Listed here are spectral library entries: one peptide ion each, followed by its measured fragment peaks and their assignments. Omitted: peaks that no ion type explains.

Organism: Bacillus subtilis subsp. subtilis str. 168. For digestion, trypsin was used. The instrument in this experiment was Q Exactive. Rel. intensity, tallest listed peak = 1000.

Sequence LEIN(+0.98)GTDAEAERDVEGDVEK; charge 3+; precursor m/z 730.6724
```text
1834.80 ... 1000 (y17)
243.13 ... 613 (b2)
215.14 ... 594 (a2)
1947.88 ... 522 (y18)
1719.77 ... 285 (y16)
129.10 ... 197 (y1-H2O)
147.11 ... 175 (y1)
1817.77 ... 122 (y17-NH3)
258.14 ... 104 (y2-H2O)
1446.67 ... 100 (y13)
276.16 ... 85 (y2)
375.22 ... 79 (y3)
130.09 ... 76 (y1-NH3)
102.06 ... 74 (imm E)
1013.45 ... 69 (b19-H2O^2)
547.27 ... 58 (y5)
908.90 ... 57 (y17-H2O^2)
1662.74 ... 43 (y15)
229.12 ... 41 (int. IN(+0.98))
781.35 ... 31 (y14^2)
```
Estimated probability: 95%

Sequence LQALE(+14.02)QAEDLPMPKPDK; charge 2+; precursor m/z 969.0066
```text
313.19 ... 1000 (b3)
242.15 ... 713 (b2)
226.16 ... 411 (int. PK)
359.19 ... 304 (y3)
584.34 ... 245 (y5)
1511.74 ... 152 (y13)
812.43 ... 147 (y7)
454.25 ... 134 (y8-H2O^2)
341.18 ... 112 (y3-H2O)
1012.49 ... 100 (b9)
1240.63 ... 98 (y11)
1624.81 ... 74 (y14)
1695.87 ... 69 (y15)
225.12 ... 67 (b2-NH3)
1368.69 ... 63 (y12)
426.27 ... 62 (b4)
245.12 ... 54 (y2-NH3)
```
Estimated probability: 85%